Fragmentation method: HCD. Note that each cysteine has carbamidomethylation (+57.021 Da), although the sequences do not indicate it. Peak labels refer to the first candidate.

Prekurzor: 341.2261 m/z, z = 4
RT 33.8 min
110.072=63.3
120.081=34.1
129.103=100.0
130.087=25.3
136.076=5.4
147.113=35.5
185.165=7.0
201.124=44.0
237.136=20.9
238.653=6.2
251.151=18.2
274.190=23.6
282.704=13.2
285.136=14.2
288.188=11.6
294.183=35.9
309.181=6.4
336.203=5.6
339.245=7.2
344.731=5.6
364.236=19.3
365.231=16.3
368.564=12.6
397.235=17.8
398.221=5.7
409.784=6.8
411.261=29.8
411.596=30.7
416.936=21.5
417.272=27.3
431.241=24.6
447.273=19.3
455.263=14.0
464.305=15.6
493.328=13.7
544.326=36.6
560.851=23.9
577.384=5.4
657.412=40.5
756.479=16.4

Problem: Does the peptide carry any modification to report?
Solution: None.

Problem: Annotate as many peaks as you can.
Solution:
* 147.113 = y1 +K
* 294.183 = y2 +F
* 431.241 = y3 +H
* 544.326 = y4 +L
* 657.412 = y5 +I
* 756.479 = y6 +V
* 447.273 = y7^2 +H
* 560.851 = y9^2 +KV
* 416.936 = y10^3 +K
* 409.784 = b7^2
* 129.103 = y1-H2O
* 130.087 = y1-NH3
* 344.731 = b6-NH3^2
* 237.136 = int VH
* 251.151 = int LH
* 285.136 = int HF
* 336.203 = int VHV
* 364.236 = int ILH
* 365.231 = int KVH
* 398.221 = int LHF
* 493.328 = int KKVH
* 110.072 = imm H
* 120.081 = imm F
* 417.272 = y10^3 13C

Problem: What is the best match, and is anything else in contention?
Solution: IKKVHVILHFK
Reliability: 0.99

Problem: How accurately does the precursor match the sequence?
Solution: By calculation the m/z is 341.2250, which means an error of +3.4 ppm.